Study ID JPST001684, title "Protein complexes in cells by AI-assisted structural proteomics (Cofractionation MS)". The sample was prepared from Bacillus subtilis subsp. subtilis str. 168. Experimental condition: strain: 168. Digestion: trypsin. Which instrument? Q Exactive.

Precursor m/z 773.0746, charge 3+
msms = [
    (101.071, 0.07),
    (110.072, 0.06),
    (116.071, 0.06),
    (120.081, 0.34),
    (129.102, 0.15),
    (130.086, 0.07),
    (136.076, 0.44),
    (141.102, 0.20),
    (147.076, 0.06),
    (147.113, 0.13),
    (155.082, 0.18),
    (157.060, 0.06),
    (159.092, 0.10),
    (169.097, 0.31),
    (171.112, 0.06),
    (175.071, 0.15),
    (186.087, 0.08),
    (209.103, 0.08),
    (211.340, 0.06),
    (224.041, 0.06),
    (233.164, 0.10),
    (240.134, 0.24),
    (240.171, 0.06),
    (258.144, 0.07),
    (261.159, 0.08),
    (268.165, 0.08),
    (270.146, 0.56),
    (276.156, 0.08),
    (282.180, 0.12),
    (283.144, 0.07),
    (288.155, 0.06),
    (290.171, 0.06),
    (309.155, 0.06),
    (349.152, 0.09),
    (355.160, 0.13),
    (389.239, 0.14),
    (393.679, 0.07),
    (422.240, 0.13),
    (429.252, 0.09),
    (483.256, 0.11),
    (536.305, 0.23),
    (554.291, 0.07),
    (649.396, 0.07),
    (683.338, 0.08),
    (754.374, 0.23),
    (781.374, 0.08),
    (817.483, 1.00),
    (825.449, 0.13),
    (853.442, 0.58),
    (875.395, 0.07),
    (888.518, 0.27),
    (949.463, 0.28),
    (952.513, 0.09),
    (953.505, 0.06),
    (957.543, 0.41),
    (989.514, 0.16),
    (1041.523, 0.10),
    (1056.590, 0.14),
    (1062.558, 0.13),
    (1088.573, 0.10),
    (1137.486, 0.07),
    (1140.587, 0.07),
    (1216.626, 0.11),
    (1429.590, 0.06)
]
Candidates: unidentified
Precursor neutral mass: 2316.202 Da